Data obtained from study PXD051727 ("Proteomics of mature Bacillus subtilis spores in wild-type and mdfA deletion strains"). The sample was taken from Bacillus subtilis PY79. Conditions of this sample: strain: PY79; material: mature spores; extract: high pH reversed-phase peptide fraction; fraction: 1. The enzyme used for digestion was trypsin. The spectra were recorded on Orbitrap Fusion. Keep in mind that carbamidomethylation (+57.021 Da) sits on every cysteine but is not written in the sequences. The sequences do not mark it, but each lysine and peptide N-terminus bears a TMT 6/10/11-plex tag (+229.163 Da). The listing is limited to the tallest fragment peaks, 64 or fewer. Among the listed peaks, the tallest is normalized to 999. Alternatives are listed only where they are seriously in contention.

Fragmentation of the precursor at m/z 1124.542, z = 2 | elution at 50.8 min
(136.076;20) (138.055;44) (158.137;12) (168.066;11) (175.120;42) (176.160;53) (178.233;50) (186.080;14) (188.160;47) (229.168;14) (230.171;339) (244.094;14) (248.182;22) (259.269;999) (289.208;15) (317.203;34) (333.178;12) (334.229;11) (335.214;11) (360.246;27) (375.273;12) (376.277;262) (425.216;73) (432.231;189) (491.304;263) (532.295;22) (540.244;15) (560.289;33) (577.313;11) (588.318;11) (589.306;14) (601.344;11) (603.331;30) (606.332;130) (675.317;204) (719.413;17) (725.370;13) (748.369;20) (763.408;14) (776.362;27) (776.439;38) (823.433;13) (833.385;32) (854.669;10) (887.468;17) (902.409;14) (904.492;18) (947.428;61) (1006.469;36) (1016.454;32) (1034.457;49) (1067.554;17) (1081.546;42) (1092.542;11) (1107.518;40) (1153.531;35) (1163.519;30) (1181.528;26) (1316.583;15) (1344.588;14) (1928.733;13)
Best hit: SDQDTGNSFYQGLN(deam)DK [0.99]
Modified residues: deamidation on N14; Elemental formula: C90[13C]8H148N22[15N]2O36; Cleavages seen: 15 of 15; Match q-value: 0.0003; Protein's organism: Bacillus subtilis; Order not shown by the fragments: none
Interpreted peaks:
136.076 → imm(Y)
230.171 → whole tag
244.094 → internal DQ
289.208 → a1
317.203 → b1
376.277 → y1
432.231 → b2
491.304 → y2
532.295 → a3
560.289 → b3
588.318 → y3-H2O
589.306 → y3-NH3
606.332 → y3
675.317 → b4
719.413 → y4
748.369 → a5
776.362 → b5
776.439 → y5
833.385 → b6
887.468 → y6-NH3
904.492 → y6
947.428 → b7
1006.469 → a8
1016.454 → b8-H2O
1034.457 → b8
1067.554 → y7
1153.531 → a9
1163.519 → b9-H2O
1181.528 → b9
1344.588 → b10